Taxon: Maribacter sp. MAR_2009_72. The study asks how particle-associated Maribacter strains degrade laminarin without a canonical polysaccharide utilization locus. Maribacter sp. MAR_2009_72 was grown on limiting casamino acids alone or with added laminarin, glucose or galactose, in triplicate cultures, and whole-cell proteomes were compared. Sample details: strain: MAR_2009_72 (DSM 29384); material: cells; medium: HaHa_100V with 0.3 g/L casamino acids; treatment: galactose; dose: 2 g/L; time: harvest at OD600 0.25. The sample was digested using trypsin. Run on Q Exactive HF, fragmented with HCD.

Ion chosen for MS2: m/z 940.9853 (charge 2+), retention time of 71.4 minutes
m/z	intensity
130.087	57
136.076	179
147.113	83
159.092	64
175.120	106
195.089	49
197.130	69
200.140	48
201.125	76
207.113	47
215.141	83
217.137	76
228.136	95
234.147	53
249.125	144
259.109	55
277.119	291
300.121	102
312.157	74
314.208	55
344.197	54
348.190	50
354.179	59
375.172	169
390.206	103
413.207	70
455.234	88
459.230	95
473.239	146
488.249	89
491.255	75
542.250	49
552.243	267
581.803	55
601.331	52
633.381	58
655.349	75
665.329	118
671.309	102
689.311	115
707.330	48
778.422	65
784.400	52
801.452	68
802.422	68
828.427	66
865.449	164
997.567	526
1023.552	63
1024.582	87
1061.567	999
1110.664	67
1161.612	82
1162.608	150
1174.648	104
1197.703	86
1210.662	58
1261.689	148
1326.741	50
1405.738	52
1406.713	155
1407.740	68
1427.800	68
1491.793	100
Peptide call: EFITESLPVSLIGM[+15.9949]NSK - high
PTMs: oxidation on M14; Elemental formula: C83H137N19O28S; Calculated mass: 1879.9601 Da; Mass error: -2.2 ppm; Intensity explained: 61%; Backbone bonds with an ion: 13 of 16; Source protein: ribonucleoside-diphosphate reductase (SAMN05192540_1339, A0A1H4LKT8); Neutral mass: 1879.956 Da; Residues the ladder does not order: E1-F2, P8-V9, G13-M14
Peaks accounted for: 1061.567 = y10, 997.567 = y10-64, 277.119 = b2, 552.243 = y5, 865.449 = y8, 1261.689 = y12, 473.239 = b4-18, 249.125 = a2, 665.329 = y6, 689.311 = b6-18, 1174.648 = y11, 390.206 = b3, 1491.793 = y14, 488.249 = y5-64, 147.113 = y1, 215.141 = IT internal, 201.125 = SL internal, 491.255 = b4, 197.130 = PV internal, 801.452 = y8-64, 1110.664 = y11-64, 778.422 = y7, 130.087 = y1-17, 259.109 = b2-18, 314.208 = SLI internal, 234.147 = y2, 601.331 = y6-64, 348.190 = y3, 1326.741 = y13-64, 707.330 = b6